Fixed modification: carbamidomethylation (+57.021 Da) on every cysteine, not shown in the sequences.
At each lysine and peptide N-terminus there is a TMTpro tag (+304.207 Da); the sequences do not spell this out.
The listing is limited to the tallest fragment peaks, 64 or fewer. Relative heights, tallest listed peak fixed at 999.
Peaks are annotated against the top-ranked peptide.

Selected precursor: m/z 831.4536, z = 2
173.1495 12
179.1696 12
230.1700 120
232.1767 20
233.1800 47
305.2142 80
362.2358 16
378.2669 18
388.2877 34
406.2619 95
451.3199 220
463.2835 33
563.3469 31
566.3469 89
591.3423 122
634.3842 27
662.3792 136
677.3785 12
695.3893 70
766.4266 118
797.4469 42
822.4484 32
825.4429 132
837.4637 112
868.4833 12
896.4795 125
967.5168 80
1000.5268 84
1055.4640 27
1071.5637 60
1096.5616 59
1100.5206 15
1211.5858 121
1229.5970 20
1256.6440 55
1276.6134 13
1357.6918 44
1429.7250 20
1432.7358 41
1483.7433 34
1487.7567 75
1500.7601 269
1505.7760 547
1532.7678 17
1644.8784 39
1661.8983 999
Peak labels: {"305.2142": "cleaved tag", "378.2669": "a1", "406.2619": "b1", "451.3199": "y1", "463.2835": "b2", "563.3469": "a3", "566.3469": "y2", "591.3423": "b3", "634.3842": "a4", "662.3792": "b4", "677.3785": "y3-H2O", "695.3893": "y3", "766.4266": "y4", "797.4469": "a5", "822.4484": "p-H2O 2+", "825.4429": "b5", "837.4637": "y5", "868.4833": "a6", "896.4795": "b6", "967.5168": "b7", "1000.5268": "y6", "1071.5637": "y7", "1096.5616": "b8", "1211.5858": "b9", "1256.6440": "y9", "1661.8983": "p"}
Rank 1: TGQAYAAEDK
Posterior probability: 99%
Alternatives: none
Formula: C60[13C]14H118N14[15N]4O24
Calculated mass: 1660.8917 Da
Error: +0.5 ppm
Matched intensity: 68%
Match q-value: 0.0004
Protein's organism: Python bivittatus
Order not fixed by the main ion series: none

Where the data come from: Organism of origin: Python bivittatus. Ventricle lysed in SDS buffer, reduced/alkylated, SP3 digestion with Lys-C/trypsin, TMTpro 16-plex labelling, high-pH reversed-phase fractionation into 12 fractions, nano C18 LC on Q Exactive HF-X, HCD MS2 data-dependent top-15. Experimental condition: material: heart ventricle tissue; mixed: pooled feeding timepoints (TMT multiplex). Proteins were proteolysed with trypsin. Run on Q Exactive HF-X. Fragments with a clear isotope pattern were recalculated as singly charged ions.